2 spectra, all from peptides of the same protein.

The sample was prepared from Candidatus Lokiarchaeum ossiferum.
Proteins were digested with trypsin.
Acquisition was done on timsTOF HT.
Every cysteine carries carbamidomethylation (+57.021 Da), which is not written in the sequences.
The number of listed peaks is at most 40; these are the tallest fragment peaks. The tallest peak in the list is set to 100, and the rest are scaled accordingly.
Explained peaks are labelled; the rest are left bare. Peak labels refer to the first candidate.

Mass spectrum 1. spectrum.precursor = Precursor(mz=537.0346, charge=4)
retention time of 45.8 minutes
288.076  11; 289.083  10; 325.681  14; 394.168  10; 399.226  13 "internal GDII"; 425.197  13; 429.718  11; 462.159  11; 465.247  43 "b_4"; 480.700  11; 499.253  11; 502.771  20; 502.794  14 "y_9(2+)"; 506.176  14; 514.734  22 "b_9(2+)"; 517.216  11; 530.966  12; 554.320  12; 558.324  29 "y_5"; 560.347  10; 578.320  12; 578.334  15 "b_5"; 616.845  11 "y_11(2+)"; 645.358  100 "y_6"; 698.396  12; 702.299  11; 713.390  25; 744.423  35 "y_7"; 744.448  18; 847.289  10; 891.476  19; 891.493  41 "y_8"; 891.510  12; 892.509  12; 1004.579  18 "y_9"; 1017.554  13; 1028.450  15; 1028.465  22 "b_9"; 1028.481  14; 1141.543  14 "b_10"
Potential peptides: {"IVHDIYDGDIIFVSPEGKK": "99%"}

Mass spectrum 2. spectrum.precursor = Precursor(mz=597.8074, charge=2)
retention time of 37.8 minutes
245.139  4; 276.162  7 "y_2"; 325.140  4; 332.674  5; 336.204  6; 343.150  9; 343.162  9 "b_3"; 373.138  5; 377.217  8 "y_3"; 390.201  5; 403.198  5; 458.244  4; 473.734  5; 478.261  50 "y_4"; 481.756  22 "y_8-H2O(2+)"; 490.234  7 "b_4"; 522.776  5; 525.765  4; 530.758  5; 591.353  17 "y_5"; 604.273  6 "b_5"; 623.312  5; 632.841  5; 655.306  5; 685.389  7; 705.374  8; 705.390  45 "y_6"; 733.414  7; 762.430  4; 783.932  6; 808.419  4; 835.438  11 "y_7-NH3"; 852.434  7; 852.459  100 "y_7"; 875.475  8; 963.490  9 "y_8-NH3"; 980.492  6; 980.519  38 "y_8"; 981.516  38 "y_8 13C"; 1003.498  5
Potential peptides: {"DVQFNITTTR": "99%"}

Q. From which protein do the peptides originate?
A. F420-non-reducing hydrogenase vhc subunit A (NEF87_001639, A0ABY6HPB6).

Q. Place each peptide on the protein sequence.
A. DVQFNITTTR (34-43), IVHDIYDGDIIFVSPEGKK (238-256).

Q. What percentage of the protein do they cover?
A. The protein has 445 residues and they cover 29 of them (7%).